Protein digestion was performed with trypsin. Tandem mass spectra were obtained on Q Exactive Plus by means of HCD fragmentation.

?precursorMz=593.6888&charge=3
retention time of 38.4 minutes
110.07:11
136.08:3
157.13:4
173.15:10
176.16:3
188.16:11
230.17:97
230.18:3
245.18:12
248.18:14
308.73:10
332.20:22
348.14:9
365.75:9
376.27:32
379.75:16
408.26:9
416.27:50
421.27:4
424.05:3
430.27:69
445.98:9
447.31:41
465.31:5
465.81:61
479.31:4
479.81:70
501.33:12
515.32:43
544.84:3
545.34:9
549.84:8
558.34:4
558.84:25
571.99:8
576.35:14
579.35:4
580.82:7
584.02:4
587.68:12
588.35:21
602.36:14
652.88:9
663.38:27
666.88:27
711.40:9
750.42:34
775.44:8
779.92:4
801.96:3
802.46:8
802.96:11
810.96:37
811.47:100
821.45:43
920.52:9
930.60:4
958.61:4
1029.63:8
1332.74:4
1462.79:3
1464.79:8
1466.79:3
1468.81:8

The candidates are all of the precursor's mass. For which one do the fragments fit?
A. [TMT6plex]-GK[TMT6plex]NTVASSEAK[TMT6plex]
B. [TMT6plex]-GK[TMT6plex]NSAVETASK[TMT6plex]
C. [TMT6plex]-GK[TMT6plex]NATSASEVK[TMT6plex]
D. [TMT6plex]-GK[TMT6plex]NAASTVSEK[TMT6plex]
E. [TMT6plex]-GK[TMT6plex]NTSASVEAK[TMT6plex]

The answer is A. Matching b and y ions: 17 for A, 2 for B, 3 for C, 2 for D and 9 for E.

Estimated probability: 99%
What each peak is:
intact tag: 230.17
b5++: 479.81
b4++: 430.27
y6: 821.45
b6++: 515.32
y2: 447.31
y5: 750.42
y1: 376.27
b9++: 666.88
y4: 663.38
b7++: 558.84
b3++: 379.75
b8++: 602.36
y3: 576.35
parent-H2O+++: 587.68
y7: 920.52
b7-H2O++: 549.84
b6: 1029.63
b4-H2O++: 421.27
a5: 930.60
y3-H2O: 558.34
b5: 958.61
b9: 1332.74